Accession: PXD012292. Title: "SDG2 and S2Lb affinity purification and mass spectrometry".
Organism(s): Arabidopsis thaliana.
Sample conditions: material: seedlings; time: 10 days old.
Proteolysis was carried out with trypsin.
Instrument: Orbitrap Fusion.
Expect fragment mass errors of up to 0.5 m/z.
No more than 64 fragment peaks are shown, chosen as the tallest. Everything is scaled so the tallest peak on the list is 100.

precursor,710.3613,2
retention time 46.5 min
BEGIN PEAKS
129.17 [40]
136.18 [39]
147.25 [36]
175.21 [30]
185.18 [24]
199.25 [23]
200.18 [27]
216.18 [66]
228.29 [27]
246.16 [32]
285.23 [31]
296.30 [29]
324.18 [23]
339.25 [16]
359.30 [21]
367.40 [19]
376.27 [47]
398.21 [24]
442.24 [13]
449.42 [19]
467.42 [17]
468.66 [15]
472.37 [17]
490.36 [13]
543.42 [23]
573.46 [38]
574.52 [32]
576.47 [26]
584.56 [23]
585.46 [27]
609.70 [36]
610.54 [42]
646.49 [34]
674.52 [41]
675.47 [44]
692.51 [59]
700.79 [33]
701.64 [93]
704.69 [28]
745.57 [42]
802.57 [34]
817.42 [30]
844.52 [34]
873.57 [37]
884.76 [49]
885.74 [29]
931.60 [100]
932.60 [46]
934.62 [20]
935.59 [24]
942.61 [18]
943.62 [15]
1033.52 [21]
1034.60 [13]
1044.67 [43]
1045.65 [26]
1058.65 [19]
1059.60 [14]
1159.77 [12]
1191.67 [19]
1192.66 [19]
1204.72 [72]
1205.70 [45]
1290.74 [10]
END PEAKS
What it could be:
- SQC[Carbamidomethyl]LSVVEEQLK | 0.99
Chemical formula: C59H102N16O22S
Calculated monoisotopic mass: 1418.7075 Da
Error: +0.4 ppm
Matched intensity: 42%
Bond coverage: 7 of 11
Identified fragments: 129.17: y1-H2O, 147.25: y1, 199.25: b2-NH3, 216.18: b2, 359.30: b3-NH3, 376.27: b3, 472.37: b4-NH3, 576.47: b5, 646.49: y5, 675.47: b6, 701.64: prec-H2O^2, 745.57: y6, 844.52: y7, 931.60: y8, 932.60: y8 13C, 1044.67: y9, 1045.65: y9 13C, 1204.72: y10, 1205.70: y10 13C